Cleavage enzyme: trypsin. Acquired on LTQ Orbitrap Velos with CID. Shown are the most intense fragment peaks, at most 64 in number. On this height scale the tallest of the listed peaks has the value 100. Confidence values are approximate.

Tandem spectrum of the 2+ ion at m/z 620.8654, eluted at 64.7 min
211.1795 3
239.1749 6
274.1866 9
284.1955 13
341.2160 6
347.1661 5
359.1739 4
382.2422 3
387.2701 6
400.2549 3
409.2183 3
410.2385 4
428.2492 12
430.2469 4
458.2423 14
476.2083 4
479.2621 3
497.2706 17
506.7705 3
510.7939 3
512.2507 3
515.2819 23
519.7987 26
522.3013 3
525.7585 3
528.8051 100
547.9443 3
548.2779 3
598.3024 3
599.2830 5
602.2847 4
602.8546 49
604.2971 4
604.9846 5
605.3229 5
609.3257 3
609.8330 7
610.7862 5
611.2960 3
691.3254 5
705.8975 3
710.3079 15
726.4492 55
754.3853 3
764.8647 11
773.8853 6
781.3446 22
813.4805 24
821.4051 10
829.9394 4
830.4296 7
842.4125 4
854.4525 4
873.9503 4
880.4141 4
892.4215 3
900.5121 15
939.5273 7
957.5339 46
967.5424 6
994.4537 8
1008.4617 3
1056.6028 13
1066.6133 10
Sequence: ALVGSSPELLVR
Confidence: 99%
Also possible: none close
Modified residues: none; Formula: C55H97N15O17; Theoretical neutral mass: 1239.7187 Da; Error: -2.0 ppm; Bond coverage: 8 of 11; Observed mass: 1239.716 Da; Order taken from the database: A1-L2, P7-L9
Peak assignments:
211.1795 3 unknown
239.1749 6 unknown
274.1866 9 y2
284.1955 13 b3
341.2160 6 b4
347.1661 5 unknown
359.1739 4 unknown
382.2422 3 unknown
387.2701 6 y3
400.2549 3 a5
409.2183 3 unknown
410.2385 4 b5-H2O
428.2492 12 b5
430.2469 4 unknown
458.2423 14 unknown
476.2083 4 unknown
479.2621 3 unknown
497.2706 17 b6-H2O
506.7705 3 unknown
510.7939 3 unknown
512.2507 3 unknown
515.2819 23 b6
519.7987 26 y10-H2O^2
522.3013 3 unknown
525.7585 3 unknown
528.8051 100 y10^2
547.9443 3 unknown
548.2779 3 unknown
598.3024 3 unknown
599.2830 5 unknown
602.2847 4 unknown
602.8546 49 unknown
604.2971 4 unknown
604.9846 5 unknown
605.3229 5 unknown
609.3257 3 unknown
609.8330 7 unknown
610.7862 5 unknown
611.2960 3 unknown
691.3254 5 unknown
705.8975 3 unknown
710.3079 15 unknown
726.4492 55 y6
754.3853 3 unknown
764.8647 11 unknown
773.8853 6 unknown
781.3446 22 unknown
813.4805 24 y7
821.4051 10 unknown
829.9394 4 unknown
830.4296 7 unknown
842.4125 4 unknown
854.4525 4 b9
873.9503 4 unknown
880.4141 4 unknown
892.4215 3 unknown
900.5121 15 y8
939.5273 7 y9-H2O
957.5339 46 y9
967.5424 6 b10
994.4537 8 unknown
1008.4617 3 unknown
1056.6028 13 y10
1066.6133 10 b11